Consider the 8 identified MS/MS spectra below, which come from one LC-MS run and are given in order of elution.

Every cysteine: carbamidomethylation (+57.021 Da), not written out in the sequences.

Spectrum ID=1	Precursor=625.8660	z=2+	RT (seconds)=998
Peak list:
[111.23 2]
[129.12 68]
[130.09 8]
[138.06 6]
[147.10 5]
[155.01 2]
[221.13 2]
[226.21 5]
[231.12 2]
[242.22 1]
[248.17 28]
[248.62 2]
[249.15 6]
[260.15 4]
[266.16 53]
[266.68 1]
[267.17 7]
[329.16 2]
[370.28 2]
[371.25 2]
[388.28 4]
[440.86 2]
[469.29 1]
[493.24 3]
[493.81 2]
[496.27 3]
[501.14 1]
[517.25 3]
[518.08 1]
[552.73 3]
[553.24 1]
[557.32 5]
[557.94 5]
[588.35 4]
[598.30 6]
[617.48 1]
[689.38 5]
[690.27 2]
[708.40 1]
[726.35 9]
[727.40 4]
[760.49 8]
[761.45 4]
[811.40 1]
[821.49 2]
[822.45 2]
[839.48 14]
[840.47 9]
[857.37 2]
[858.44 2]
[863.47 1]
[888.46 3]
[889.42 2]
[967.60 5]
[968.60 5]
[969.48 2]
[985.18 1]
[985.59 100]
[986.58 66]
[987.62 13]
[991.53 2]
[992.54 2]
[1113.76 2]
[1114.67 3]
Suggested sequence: HKPKATAEQLK
Confidence: 99%
Alternative assignments: n/a
PTMs: none | Matched intensity: 73% | Bond coverage: 10 of 10 | From protein: Albumin (Alb, P07724) | Protein positions: 559-569
Peak labels: y_9 (985.59); y_1-H2O (129.12); y_9+i (986.58); b_2 (266.16); b_2-H2O (248.17); y_7 (760.49); y_9-H2O (967.60); y_10^2 (557.32); y_1 (147.10); y_6 (689.38); y_2 (260.15); y_5 (588.35); y_3 (388.28); y_7+i (761.45); y_8 (888.46); y_4 (517.25); b_9^2 (496.27); y_9^2 (493.24); y_6+i (690.27); y_10 (1113.76); y_8+i (889.42); b_9 (991.53); b_8 (863.47); y_4+i (518.08)

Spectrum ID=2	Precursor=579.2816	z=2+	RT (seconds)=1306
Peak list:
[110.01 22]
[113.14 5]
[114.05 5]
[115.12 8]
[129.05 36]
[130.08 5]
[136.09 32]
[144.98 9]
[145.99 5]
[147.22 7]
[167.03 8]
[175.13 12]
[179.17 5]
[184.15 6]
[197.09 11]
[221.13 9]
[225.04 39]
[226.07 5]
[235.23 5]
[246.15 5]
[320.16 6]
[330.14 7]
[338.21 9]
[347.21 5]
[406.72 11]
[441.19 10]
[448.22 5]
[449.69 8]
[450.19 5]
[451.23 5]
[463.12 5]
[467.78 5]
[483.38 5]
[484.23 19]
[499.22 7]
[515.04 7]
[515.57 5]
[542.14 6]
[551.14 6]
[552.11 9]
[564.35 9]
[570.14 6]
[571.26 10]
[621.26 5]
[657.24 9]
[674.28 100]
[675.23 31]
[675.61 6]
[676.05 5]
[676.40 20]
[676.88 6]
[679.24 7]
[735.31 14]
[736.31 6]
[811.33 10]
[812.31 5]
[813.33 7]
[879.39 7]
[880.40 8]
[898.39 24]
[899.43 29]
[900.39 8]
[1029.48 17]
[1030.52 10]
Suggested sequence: KMSHPECIR
Confidence: 99%
Alternative assignments: n/a
PTMs: only the fixed ones | Matched intensity: 41% | Bond coverage: 6 of 8 | From protein: Inhibitor of carbonic anhydrase (Inhca, Q9DBD0) | Protein positions: 61-69
Peak labels: y_5 (674.28); y_5+i (675.23); y_7 (898.39); immonium H (110.01); b_4 (484.23); y_8 (1029.48); y_1 (175.13); p-NH3^2 (571.26); y_8+i (1030.52); y_6 (811.33); y_5-NH3 (657.24); y_7^2 (449.69); y_7-H2O (880.40); b_3-NH3 (330.14); y_3 (448.22); b_3 (347.21); y_6+i (812.31)

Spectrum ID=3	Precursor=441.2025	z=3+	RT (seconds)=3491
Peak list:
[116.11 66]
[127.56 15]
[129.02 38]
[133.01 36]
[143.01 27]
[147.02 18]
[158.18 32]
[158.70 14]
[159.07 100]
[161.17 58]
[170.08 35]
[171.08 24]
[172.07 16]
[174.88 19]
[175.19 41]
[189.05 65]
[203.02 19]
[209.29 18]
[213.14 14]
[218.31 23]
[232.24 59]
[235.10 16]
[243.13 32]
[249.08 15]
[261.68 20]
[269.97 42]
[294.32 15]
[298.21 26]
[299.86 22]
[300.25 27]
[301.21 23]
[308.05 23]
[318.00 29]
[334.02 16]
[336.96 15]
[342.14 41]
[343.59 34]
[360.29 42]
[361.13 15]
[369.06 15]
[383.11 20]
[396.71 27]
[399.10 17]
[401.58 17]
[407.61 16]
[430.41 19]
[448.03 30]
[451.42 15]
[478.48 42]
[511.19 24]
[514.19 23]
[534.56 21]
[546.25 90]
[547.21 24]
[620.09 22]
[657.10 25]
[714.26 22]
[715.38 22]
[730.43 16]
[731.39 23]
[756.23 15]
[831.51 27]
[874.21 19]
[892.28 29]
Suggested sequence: STELCGQWQGR
Confidence: 99%
Alternative assignments: n/a
PTMs: only the fixed ones | Matched intensity: 31% | Bond coverage: 7 of 10 | From protein: Phosphatidylcholine-sterol acyltransferase (Lcat, P16301) | Protein positions: 376-386
Peak labels: immonium W (159.07); y_4 (546.25); b_2 (189.05); y_2 (232.24); a_2 (161.17); y_3 (360.29); y_3-H2O (342.14); y_1 (175.19); b_3 (318.00); y_4+i (547.21); y_6 (731.39)

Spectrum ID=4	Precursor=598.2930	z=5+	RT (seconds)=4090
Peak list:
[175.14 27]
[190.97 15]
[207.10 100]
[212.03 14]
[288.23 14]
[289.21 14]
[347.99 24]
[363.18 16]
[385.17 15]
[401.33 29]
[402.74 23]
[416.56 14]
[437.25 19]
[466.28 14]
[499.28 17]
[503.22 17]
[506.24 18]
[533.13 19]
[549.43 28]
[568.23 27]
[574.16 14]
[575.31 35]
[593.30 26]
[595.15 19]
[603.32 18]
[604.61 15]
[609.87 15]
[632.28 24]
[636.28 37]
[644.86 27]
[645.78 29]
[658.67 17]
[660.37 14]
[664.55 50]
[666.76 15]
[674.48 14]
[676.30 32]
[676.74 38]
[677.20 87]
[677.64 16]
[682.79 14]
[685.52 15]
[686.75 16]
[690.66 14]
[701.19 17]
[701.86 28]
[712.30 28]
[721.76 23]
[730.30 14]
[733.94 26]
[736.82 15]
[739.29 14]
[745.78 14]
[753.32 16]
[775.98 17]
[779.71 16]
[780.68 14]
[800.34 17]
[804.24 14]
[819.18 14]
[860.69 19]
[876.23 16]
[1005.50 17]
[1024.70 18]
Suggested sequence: SFQYHSKEQQCVIM(+15.99)AENSKTSSIIR
Confidence: 99%
Alternative assignments: n/a
PTMs: oxidation on M14 | Matched intensity: 31% | Bond coverage: 10 of 24 | From protein: Plasminogen (Plg, P20918) | Protein positions: 63-87
Peak labels: a_2 (207.10); y_12^2 (677.20); y_5 (575.31); y_6 (676.30); y_3 (401.33); b_11^2 (712.30); b_9^2 or y_10^2 (568.23); y_1 (175.14); b_10^2 (632.28); y_9 (1005.50); b_3 (363.18); y_2 (288.23)

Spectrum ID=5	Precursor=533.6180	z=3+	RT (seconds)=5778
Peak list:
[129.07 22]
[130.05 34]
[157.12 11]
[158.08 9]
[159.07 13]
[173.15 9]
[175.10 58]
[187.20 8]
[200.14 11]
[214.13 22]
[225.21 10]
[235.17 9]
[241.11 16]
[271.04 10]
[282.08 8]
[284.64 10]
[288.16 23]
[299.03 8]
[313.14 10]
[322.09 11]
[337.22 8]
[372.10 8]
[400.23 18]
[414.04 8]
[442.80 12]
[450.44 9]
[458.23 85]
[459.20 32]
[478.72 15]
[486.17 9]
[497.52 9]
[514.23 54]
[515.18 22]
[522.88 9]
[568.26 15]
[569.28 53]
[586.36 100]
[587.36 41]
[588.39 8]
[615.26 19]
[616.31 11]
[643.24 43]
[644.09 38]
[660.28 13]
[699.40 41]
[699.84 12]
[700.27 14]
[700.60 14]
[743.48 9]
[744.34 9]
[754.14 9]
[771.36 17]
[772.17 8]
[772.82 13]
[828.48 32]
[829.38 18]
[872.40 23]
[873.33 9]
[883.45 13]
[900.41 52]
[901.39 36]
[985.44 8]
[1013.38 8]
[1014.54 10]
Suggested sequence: RGWNEQELQGILR
Confidence: 99%
Alternative assignments: n/a
PTMs: none | Matched intensity: 66% | Bond coverage: 10 of 12 | From protein: Dipeptidase 2 (Dpep2, Q8C255) | Protein positions: 380-392
Peak labels: y_5 (586.36); y_4 (458.23); y_1 (175.10); b_4 (514.23); y_5-NH3 (569.28); b_7 (900.41); b_5 (643.24); y_6 (699.40); y_5+i (587.36); b_7+i (901.39); y_4+i (459.20); y_7 (828.48); y_2 (288.16); b_4+i (515.18); b_2 (214.13); a_1 (129.07); a_5 (615.26); y_7+i (829.38); b_3 (400.23); b_6 (771.36); y_8^2 (478.72); immonium W (159.07); y_1-H2O (157.12); b_5^2 (322.09); b_8 (1013.38); a_3 (372.10); b_6+i (772.17)

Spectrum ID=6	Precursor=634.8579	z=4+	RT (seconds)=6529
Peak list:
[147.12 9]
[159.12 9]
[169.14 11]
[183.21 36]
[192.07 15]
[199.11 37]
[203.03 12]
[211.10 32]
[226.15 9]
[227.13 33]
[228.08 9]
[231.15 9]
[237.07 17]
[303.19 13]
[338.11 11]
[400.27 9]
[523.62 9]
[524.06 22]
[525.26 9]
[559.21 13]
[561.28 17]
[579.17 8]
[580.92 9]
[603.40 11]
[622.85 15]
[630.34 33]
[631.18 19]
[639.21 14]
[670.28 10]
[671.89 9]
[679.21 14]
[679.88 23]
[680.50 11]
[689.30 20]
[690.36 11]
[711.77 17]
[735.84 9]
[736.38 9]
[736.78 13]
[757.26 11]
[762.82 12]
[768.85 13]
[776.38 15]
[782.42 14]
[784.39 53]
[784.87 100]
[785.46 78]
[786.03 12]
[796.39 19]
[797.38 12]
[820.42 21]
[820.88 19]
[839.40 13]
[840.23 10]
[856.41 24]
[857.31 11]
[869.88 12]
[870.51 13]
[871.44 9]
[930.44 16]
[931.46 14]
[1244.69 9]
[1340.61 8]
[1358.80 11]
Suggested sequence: ILASGDNQGIPILSNIKLKEEQR
Confidence: 99%
Alternative assignments: n/a
PTMs: none | Matched intensity: 39% | Bond coverage: 10 of 22 | From protein: Phosphatidylcholine-sterol acyltransferase (Lcat, P16301) | Protein positions: 246-268
Peak labels: y_13^2 (784.87); y_6-NH3 (785.46); a_2 (199.11); b_2 (227.13); p-H2O^4 (630.34); b_9 (856.41); y_11^2 (679.88); y_5 (689.30); y_4 (561.28); y_7 (930.44); y_10^2 or y_16^3 (622.85); y_2 (303.19); b_9+i (857.31); y_10 (1244.69); y_12^2 (736.38)

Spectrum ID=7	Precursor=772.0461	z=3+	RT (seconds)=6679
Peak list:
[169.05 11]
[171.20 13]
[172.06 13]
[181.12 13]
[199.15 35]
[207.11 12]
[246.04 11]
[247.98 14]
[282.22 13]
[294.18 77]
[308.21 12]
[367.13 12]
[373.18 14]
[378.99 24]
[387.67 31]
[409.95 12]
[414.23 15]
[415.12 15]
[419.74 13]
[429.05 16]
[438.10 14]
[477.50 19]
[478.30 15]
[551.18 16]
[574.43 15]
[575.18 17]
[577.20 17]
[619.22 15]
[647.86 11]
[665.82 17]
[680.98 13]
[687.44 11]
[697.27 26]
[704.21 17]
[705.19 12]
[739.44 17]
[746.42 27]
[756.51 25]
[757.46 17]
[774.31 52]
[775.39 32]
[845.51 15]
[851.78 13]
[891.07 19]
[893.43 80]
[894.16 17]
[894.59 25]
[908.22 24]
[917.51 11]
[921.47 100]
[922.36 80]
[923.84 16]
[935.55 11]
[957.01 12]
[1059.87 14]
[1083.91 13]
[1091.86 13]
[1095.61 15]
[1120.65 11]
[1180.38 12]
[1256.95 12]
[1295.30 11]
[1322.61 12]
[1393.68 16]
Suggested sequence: GRVTCISFPTTEDCIVAIM(+15.99)K
Confidence: 90%
Alternative assignments: n/a
PTMs: oxidation on M19 | Matched intensity: 38% | Bond coverage: 8 of 19 | From protein: Lactotransferrin (Ltf, P08071) | Protein positions: 385-404
Peak labels: b_8 (921.47); a_8 (893.43); y_2 (294.18); b_7 (774.31); b_7+i (775.39); b_7^2 (387.67); a_7 (746.42); y_12^2 (697.27); y_5 (577.20); y_12 (1393.68); b_5 (574.43); b_4 (414.23); y_4 (478.30); b_6 (687.44)

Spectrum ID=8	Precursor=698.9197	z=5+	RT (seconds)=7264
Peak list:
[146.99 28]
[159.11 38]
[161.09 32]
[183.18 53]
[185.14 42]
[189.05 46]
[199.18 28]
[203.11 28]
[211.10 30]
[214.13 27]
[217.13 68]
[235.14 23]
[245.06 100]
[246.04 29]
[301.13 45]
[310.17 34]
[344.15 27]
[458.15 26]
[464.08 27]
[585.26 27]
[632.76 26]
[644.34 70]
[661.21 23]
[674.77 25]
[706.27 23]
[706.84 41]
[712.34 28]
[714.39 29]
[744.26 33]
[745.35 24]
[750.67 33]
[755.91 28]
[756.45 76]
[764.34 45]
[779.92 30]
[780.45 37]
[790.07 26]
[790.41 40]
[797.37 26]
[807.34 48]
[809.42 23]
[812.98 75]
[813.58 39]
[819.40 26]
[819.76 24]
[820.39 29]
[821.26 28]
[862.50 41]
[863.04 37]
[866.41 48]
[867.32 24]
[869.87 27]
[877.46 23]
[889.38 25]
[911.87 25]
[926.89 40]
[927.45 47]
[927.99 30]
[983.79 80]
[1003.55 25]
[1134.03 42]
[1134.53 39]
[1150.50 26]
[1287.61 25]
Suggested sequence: DEVNWYVMGMGNEIDLHTVHFHGHSFQYK
Confidence: 99%
Alternative assignments: n/a
PTMs: none | Matched intensity: 41% | Bond coverage: 17 of 28 | From protein: Ceruloplasmin (Cp, Q61147) | Protein positions: 973-1001
Peak labels: b_2 (245.06); y_16^2 (983.79); b_5 or y_10^2 (644.34); a_2 (217.13); b_6 (807.34); y_7 (866.41); y_19^2 (1134.03); y_22^3 (862.50); y_15^2 (926.89); immonium W (159.11); y_2 (310.17); y_1 (146.99); y_14^2 or b_22-H2O^3 (869.87); b_3 (344.15); y_4 (585.26); y_9 (1150.50); b_4 (458.15); b_7-NH3 (889.38); y_10 (1287.61); y_8 (1003.55); b_14^2 (819.76); y_7+i (867.32); y_6 (809.42); b_15^2 (877.46)

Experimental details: The sample analysed here came from Mus musculus. Proteins were cut into peptides with trypsin. Low-resolution MS/MS; allow 0.5 m/z on fragment masses.